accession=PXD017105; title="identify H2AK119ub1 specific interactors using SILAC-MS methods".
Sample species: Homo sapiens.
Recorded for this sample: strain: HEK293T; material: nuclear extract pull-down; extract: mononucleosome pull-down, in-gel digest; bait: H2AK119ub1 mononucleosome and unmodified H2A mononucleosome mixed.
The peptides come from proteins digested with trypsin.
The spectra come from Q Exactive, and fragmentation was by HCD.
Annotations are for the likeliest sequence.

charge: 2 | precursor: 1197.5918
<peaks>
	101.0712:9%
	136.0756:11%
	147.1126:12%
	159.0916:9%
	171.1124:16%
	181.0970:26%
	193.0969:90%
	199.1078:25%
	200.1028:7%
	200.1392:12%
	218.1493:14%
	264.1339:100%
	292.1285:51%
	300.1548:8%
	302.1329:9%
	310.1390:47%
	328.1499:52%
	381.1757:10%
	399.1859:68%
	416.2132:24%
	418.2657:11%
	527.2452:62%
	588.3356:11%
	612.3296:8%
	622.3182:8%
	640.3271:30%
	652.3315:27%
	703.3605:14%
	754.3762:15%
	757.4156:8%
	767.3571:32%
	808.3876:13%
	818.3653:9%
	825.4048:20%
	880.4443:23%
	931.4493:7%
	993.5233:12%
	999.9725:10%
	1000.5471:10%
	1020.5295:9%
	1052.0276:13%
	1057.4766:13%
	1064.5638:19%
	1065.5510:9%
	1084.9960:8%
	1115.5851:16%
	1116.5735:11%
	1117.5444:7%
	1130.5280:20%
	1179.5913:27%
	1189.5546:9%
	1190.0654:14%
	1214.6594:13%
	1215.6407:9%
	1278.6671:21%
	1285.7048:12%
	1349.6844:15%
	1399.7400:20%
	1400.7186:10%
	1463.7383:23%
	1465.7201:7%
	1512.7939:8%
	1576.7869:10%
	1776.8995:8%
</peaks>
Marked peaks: 101.07 [imm. Q] | 136.08 [imm. Y] | 147.11 [y1] | 171.11 [int. AV] | 181.10 [int. PT-H2O] | 193.10 [a1] | 199.11 [int. PT] | 200.10 [int. AQ] | 200.14 [y2-H2O] | 218.15 [y2] | 264.13 [a2] | 292.13 [b2] | 300.15 [int. DAL] | 302.13 [int. TEA] | 310.14 [int. PTE-H2O] | 328.15 [int. PTE] | 399.19 [int. APTE] | 418.27 [y4] | 527.25 [int. PTEAQ] | 588.34 [y6-CH4SO] | 640.33 [int. PTEAQL] | 652.33 [y6] | 703.36 [y7-CH4SO] | 767.36 [y7] | 818.37 [b7] | 880.44 [y8] | 931.45 [b8] | 993.52 [y9] | 1052.03 [y20^2+] | 1064.56 [y10] | 1115.59 [y11-CH4SO] | 1179.59 [y11] | 1214.66 [y12-CH4SO] | 1278.67 [y12] | 1285.70 [y13-CH4SO] | 1349.68 [y13] | 1399.74 [y14-CH4SO] | 1463.74 [y14]
Hits:
* [+57.0215]-YAPTEAQLNAVDALIDSM[+15.9949]SLAK, fair
Neutral mass: 2393.169 Da